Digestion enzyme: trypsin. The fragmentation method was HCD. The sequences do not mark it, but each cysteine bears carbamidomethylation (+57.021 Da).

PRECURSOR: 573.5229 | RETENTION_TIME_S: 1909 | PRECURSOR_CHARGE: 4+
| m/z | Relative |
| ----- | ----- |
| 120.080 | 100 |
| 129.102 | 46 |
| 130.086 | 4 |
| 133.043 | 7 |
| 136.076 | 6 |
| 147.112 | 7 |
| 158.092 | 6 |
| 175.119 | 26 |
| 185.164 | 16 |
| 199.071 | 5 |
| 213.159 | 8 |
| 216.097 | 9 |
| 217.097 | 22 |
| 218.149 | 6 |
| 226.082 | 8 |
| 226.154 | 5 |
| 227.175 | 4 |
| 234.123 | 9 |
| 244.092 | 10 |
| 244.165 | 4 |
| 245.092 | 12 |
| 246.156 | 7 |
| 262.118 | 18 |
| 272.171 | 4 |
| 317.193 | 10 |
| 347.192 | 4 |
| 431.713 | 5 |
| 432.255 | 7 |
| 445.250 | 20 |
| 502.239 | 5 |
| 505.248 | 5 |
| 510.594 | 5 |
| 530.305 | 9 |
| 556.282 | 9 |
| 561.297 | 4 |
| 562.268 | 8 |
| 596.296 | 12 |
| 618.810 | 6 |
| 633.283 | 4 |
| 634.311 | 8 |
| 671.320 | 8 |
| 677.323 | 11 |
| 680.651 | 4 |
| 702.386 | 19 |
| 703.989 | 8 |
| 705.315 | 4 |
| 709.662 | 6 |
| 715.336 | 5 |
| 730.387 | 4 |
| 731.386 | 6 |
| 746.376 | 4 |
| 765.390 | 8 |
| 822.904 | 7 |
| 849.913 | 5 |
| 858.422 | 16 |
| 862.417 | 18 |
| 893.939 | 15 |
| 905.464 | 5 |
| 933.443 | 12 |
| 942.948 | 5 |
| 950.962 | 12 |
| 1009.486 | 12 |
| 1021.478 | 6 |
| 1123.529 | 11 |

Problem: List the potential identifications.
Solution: FNENAADRHINFCKEQAAR (confidence 0.99)

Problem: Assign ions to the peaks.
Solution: {"120.080": "F immonium", "175.119": "y1", "445.250": "y4", "702.386": "y6", "862.417": "y7", "262.118": "b2", "858.422": "y14++", "893.939": "y15++", "245.092": "b2-NH3", "950.962": "y16++", "596.296": "y15+++", "1009.486": "y8", "677.323": "y17+++", "1123.529": "y9", "244.092": "internal NE", "317.193": "y3", "216.097": "internal NE-CO", "234.123": "a2", "556.282": "y5-H2O", "562.268": "y9++", "634.311": "y16+++", "226.082": "internal NE-H2O", "765.390": "y12++", "133.043": "C(cam) immonium", "246.156": "y2", "822.904": "y13++", "618.810": "y10++", "158.092": "y1-NH3", "505.248": "y8++", "715.336": "b12++", "510.594": "y12+++", "431.713": "y7++", "849.913": "y14-NH3++", "633.283": "b11-NH3++"}

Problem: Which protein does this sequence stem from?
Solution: Zinc finger C2HC domain-containing protein 1A (ZC2HC1A, Q96GY0), residues 129 to 147.